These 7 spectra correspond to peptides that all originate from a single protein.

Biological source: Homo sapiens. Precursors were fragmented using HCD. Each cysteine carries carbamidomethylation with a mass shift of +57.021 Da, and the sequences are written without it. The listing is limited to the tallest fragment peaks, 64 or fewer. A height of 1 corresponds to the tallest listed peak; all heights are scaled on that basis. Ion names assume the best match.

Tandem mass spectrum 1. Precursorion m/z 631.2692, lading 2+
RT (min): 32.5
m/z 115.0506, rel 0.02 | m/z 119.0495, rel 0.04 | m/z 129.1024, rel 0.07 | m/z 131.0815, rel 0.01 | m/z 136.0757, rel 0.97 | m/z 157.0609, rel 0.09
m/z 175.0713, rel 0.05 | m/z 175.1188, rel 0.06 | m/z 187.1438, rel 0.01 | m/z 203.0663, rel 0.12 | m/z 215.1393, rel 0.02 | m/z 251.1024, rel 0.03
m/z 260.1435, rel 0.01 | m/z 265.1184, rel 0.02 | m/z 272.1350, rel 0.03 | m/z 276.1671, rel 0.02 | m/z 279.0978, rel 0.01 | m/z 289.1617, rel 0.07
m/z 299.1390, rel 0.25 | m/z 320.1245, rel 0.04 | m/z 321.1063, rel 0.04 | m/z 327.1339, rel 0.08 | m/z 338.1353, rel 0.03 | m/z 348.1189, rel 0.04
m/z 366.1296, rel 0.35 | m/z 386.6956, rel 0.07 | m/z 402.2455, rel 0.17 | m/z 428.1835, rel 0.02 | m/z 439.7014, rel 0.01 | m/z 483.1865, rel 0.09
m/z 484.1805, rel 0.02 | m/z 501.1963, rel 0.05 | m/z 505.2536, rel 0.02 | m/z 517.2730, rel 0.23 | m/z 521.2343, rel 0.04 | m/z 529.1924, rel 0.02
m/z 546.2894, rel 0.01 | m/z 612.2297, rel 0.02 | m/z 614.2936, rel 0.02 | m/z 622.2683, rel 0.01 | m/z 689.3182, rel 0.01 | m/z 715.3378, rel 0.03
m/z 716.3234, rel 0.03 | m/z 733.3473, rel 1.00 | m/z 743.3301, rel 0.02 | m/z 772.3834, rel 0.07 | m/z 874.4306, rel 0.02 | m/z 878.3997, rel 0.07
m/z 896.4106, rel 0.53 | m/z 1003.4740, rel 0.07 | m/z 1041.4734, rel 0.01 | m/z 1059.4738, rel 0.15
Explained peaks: 136.0757 imm(Y) | 175.0713 a2 | 175.1188 y1 | 203.0663 b2 | 251.1024 int. DY-CO | 265.1184 int. YT | 272.1350 y2-NH3 | 279.0978 int. DY | 289.1617 y2 | 299.1390 int. YY-CO | 327.1339 int. YY | 338.1353 a3 | 348.1189 b3-H2O | 366.1296 b3 | 402.2455 y3 | 428.1835 int. YYT | 439.7014 y7-H2O++ | 501.1963 a4 | 517.2730 y4 | 521.2343 y8-H2O++ | 529.1924 b4 | 612.2297 b5-H2O | 614.2936 y5-H2O | 622.2683 precursor-H2O++ | 715.3378 y6-H2O | 716.3234 y6-NH3 | 733.3473 y6 | 878.3997 y7-H2O | 896.4106 y7 | 1059.4738 y8
Peptide call: SDYYTDDINR (almost certain, 99%)

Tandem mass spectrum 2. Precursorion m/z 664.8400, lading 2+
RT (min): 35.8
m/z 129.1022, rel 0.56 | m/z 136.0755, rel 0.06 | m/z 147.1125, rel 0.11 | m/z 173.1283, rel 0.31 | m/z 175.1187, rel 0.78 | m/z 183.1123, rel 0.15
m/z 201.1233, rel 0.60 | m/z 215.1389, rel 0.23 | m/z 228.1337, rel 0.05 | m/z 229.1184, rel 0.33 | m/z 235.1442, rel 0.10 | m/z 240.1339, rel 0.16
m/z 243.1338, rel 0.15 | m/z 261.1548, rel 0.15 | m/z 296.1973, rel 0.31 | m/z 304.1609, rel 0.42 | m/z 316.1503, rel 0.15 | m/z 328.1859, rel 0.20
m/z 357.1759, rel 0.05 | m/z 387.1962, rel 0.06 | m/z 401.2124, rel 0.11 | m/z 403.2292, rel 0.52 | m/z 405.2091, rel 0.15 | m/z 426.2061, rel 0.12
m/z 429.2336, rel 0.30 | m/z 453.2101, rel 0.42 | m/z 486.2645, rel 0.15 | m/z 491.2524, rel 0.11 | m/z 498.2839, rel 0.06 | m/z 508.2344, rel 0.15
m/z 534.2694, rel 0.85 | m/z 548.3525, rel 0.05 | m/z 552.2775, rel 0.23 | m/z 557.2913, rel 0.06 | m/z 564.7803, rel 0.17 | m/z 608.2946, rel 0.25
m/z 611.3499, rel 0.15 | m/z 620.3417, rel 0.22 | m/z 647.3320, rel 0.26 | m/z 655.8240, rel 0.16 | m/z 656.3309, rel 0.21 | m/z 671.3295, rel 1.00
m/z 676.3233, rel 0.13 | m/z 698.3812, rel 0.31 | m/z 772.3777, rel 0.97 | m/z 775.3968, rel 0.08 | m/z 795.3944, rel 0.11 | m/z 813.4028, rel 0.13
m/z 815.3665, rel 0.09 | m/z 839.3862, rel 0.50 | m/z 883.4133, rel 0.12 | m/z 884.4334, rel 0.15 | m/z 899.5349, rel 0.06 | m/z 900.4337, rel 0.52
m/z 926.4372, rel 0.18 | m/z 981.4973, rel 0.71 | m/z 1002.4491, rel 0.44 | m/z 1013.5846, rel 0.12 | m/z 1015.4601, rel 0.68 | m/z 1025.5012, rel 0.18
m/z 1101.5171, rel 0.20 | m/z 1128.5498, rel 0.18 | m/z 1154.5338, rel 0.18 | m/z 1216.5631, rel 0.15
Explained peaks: 173.1283 a2 | 175.1187 y1 | 183.1123 b2-H2O | 201.1233 b2 | 229.1184 int. LD | 296.1973 b3-H2O | 304.1609 y2 | 316.1503 int. SLD | 357.1759 int. LDQ | 403.2292 y3 | 429.2336 b4 | 508.2344 y8++ | 534.2694 y4 | 557.2913 b5 | 564.7803 y9++ | 608.2946 y10++ | 655.8240 precursor-H2O++ | 656.3309 precursor-H2O++ iso1 | 671.3295 y5 | 772.3777 y6 | 795.3944 b7 | 883.4133 y7-NH3 | 900.4337 y7 | 926.4372 b8 | 1015.4601 y8 | 1025.5012 b9 | 1128.5498 y9
Peptide call: LSLDQTHMVER (highly likely, 90%)

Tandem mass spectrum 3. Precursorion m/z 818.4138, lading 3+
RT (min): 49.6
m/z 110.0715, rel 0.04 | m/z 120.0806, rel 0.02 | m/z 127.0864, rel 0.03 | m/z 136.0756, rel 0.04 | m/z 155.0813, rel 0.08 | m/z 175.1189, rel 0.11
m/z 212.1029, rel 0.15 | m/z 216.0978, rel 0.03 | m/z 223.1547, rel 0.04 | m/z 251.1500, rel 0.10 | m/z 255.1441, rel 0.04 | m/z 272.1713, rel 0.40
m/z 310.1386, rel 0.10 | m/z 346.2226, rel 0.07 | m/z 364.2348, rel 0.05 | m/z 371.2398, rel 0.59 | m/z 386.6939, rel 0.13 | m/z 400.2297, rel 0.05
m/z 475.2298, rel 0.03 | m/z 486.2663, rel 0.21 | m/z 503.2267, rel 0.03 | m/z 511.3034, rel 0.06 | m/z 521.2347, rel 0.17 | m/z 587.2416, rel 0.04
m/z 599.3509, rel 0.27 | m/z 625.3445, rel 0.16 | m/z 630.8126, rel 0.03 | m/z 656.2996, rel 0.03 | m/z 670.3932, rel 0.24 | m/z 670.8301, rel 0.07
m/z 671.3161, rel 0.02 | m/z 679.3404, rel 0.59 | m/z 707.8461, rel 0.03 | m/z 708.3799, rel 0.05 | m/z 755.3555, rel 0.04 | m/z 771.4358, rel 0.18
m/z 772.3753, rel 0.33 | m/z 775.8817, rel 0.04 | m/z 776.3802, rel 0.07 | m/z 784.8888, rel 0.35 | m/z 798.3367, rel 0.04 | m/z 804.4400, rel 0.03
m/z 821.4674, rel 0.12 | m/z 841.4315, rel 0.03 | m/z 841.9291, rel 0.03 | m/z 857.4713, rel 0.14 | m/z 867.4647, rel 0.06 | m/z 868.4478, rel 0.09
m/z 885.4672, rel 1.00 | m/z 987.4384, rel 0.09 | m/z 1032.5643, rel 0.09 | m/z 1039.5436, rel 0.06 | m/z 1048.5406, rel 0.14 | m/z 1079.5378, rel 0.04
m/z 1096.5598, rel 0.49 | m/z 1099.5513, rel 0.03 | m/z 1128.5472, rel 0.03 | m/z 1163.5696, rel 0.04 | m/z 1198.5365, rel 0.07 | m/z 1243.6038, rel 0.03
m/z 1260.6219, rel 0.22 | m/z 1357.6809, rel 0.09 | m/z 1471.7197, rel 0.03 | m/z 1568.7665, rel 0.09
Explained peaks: 110.0715 imm(H) | 120.0806 imm(F) | 127.0864 int. PG-CO | 136.0756 imm(Y) | 155.0813 int. PG | 175.1189 y1 | 212.1029 int. PGG | 216.0978 int. NT | 223.1547 a2 | 251.1500 b2 | 255.1441 y2-NH3 | 272.1713 y2 | 310.1386 int. PPD | 346.2226 b3-H2O | 364.2348 b3 | 371.2398 y3 | 386.6939 b6++ | 486.2663 y4 | 511.3034 b4 | 521.2347 int. PGGPPD | 587.2416 int. PPDYN | 599.3509 y5 | 625.3445 b5 | 630.8126 y11++ | 670.3932 y6 | 670.8301 y12-NH3++ | 679.3404 y12++ | 707.8461 y13++ | 708.3799 b6-CH4SO | 755.3555 b6-NH3 | 771.4358 y7 | 772.3753 b6 | 775.8817 b14-H2O++ | 784.8888 b14++ | 821.4674 b7-CH4SO | 841.4315 y16++ | 841.9291 y16++ iso1 | 857.4713 a7 | 885.4672 b7 | 1032.5643 b10-CH4SO | 1039.5436 b9 | 1048.5406 y9 | 1079.5378 b10-NH3 | 1096.5598 b10 | 1163.5696 y10 | 1243.6038 y11-NH3 | 1260.6219 y11 | 1357.6809 y12 | 1471.7197 y14 | 1568.7665 b14
Peptide call: HLLFNM(ox)LPGGPPDYNTALDVPR (almost certain, 99%)

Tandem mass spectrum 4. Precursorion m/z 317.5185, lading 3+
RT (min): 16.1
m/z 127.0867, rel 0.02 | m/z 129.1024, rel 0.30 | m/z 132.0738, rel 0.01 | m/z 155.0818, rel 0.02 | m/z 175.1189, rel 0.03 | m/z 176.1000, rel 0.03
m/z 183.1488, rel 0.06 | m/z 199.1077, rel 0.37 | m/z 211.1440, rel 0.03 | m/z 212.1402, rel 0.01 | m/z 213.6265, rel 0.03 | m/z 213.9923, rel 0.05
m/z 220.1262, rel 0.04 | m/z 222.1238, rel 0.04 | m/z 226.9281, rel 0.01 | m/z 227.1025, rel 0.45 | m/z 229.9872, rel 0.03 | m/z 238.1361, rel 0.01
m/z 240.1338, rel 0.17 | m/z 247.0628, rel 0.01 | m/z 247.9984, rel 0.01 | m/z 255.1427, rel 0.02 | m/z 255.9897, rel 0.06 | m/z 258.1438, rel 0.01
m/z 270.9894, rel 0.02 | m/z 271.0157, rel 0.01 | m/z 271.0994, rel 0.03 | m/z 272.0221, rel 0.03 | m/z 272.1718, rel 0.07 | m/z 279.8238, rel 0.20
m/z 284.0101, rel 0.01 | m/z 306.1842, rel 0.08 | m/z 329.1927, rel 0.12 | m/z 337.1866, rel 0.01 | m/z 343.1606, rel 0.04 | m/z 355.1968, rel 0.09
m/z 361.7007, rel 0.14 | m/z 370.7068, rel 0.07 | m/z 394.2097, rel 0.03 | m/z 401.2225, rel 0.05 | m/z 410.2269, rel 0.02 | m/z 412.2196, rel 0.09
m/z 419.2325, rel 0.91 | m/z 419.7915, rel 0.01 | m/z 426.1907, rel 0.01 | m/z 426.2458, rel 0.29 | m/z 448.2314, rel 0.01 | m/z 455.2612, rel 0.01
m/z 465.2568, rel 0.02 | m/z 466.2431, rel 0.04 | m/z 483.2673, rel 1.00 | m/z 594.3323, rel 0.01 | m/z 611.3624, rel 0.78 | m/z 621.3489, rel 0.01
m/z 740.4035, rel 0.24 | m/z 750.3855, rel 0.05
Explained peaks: 127.0867 int. GP-CO | 155.0818 int. GP | 175.1189 y1 | 183.1488 a2 | 199.1077 int. PE-CO | 211.1440 b2 | 213.6265 y4++ | 227.1025 int. PE | 240.1338 int. EK-H2O | 255.1427 y2-NH3 | 258.1438 int. EK | 272.1718 y2 | 279.8238 y8+++ | 306.1842 y6++ | 329.1927 y3 | 337.1866 int. PEK-H2O | 355.1968 int. PEK | 361.7007 y7-H2O++ | 370.7068 y7++ | 410.2269 y8-H2O++ | 412.2196 int. PEKG | 419.2325 y8++ | 426.2458 y4 | 466.2431 y5-NH3 | 483.2673 y5 | 594.3323 y6-NH3 | 611.3624 y6 | 740.4035 y7
Peptide call: LPEKGPGPR (almost certain, 99%)

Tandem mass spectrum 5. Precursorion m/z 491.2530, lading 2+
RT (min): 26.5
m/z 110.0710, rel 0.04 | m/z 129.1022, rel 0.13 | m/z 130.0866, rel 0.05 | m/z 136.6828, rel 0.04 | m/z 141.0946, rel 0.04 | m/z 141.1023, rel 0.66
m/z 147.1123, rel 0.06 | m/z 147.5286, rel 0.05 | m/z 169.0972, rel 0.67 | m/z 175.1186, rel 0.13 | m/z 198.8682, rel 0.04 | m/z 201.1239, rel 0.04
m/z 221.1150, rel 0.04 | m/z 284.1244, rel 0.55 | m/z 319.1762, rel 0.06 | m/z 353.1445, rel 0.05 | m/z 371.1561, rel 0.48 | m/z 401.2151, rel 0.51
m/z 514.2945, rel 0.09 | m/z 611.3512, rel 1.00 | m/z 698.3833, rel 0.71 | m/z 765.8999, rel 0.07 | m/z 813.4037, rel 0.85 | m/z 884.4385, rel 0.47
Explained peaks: 141.1023 a2 | 169.0972 b2 | 175.1186 y1 | 284.1244 b3 | 353.1445 b4-H2O | 371.1561 b4 | 401.2151 y3 | 514.2945 y4 | 611.3512 y5 | 698.3833 y6 | 813.4037 y7 | 884.4385 y8
Peptide call: PADSPIPER (almost certain, 99%)

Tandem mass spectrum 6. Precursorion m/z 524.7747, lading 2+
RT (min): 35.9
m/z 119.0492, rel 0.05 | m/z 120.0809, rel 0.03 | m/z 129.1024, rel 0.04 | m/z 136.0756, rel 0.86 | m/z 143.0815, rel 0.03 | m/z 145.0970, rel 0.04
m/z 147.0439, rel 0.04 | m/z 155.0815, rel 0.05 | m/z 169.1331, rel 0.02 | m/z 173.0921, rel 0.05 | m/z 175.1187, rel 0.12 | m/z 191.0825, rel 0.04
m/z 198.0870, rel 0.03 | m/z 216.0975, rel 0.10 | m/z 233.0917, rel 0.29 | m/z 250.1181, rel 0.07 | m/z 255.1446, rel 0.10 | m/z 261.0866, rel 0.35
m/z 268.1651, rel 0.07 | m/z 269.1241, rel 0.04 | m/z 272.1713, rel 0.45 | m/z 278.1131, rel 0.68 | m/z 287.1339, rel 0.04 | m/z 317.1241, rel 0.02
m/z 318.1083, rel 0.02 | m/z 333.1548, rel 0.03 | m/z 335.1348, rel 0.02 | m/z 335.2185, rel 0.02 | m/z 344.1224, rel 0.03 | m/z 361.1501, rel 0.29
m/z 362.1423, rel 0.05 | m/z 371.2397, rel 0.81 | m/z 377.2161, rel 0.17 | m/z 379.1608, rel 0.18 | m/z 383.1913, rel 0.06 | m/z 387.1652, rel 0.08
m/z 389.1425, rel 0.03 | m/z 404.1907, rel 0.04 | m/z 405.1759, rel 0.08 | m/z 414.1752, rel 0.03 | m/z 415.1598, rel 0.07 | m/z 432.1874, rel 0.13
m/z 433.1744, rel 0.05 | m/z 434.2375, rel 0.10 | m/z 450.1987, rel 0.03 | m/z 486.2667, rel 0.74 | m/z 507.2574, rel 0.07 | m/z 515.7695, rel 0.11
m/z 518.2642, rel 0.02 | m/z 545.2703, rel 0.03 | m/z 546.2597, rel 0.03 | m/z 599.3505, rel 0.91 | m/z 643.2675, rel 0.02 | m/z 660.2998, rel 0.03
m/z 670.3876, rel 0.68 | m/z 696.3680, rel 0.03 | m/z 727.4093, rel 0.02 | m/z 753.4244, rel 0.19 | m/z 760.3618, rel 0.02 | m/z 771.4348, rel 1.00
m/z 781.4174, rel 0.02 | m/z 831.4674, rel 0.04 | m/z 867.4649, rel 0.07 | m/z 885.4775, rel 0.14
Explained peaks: 136.0756 imm(Y) | 145.0970 int. TA-CO | 155.0815 int. TA-H2O | 173.0921 int. TA | 175.1187 y1 | 198.0870 int. NT-H2O | 216.0975 int. NT | 250.1181 a2 | 255.1446 y2-NH3 | 261.0866 b2-NH3 | 269.1241 int. NTA-H2O | 272.1713 y2 | 278.1131 b2 | 287.1339 int. NTA | 361.1501 b3-H2O | 371.2397 y3 | 377.2161 y7-H2O++ | 379.1608 b3 | 432.1874 b4-H2O | 433.1744 b4-NH3 | 434.2375 y8-H2O++ | 450.1987 b4 | 486.2667 y4 | 515.7695 precursor-H2O++ | 545.2703 b5-H2O | 546.2597 b5-NH3 | 599.3505 y5 | 660.2998 b6-H2O | 670.3876 y6 | 753.4244 y7-H2O | 771.4348 y7 | 867.4649 y8-H2O | 885.4775 y8
Peptide call: YNTALDVPR (almost certain, 99%)

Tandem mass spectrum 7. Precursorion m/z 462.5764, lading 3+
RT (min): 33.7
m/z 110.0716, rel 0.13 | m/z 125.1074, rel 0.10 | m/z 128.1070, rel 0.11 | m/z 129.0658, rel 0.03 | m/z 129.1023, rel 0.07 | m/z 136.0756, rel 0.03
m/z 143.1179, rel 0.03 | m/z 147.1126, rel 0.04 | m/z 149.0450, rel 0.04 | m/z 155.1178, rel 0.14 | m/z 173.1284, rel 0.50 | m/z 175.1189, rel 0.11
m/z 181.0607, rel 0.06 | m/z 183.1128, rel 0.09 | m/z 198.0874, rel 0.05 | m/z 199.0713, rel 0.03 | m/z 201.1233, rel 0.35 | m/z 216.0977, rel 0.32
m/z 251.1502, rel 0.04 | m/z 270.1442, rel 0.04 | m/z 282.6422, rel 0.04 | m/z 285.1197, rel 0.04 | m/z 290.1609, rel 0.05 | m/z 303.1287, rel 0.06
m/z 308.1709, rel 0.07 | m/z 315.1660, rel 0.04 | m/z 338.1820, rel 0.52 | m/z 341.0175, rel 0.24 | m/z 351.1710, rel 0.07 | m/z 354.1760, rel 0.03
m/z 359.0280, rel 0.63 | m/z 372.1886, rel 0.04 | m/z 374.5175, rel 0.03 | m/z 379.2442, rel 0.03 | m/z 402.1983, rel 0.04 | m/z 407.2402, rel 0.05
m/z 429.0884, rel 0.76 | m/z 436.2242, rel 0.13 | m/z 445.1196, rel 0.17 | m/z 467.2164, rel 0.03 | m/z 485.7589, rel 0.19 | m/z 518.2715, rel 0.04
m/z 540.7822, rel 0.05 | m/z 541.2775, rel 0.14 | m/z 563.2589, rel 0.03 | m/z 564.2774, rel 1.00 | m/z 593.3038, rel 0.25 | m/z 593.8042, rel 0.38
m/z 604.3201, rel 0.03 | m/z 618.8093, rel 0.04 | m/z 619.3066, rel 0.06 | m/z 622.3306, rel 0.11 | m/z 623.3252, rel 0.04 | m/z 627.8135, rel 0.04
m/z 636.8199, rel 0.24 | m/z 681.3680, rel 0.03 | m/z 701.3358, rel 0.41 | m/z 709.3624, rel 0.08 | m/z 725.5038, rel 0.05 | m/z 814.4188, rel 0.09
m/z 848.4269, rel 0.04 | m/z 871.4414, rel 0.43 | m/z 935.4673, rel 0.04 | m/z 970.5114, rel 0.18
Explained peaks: 110.0716 imm(H) | 136.0756 imm(Y) | 173.1284 a2 | 175.1189 y1 | 183.1128 b2-H2O | 198.0874 int. SQ-H2O | 201.1233 b2 | 216.0977 int. SQ | 251.1502 int. LH | 270.1442 b3-H2O | 282.6422 y4++ | 285.1197 int. SSQ-H2O | 303.1287 int. SSQ | 308.1709 int. GLH | 315.1660 int. SQV | 338.1820 y2 | 351.1710 y5++ | 372.1886 int. SQVG | 402.1983 int. SSQV | 407.2402 int. VGLH | 436.2242 y7++ | 485.7589 y8++ | 540.7822 y9-H2O++ | 541.2775 y9-NH3++ | 564.2774 y4 | 593.3038 y10++ | 627.8135 y11-H2O++ | 636.8199 y11++ | 701.3358 y5 | 814.4188 y6 | 871.4414 y7 | 970.5114 y8
Peptide call: LSSQVGLHPEYR (almost certain, 99%)

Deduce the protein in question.
Exostosin-2 (EXT2, Q93063).

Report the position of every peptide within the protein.
PADSPIPER (72-80), SDYYTDDINR (140-149), HLLFNMLPGGPPDYNTALDVPR (186-207), YNTALDVPR (199-207), LPEKGPGPR (242-250), LSSQVGLHPEYR (255-266), LSLDQTHMVER (663-673).

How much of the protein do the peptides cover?
Coverage: 73 of 718 residues, 10%.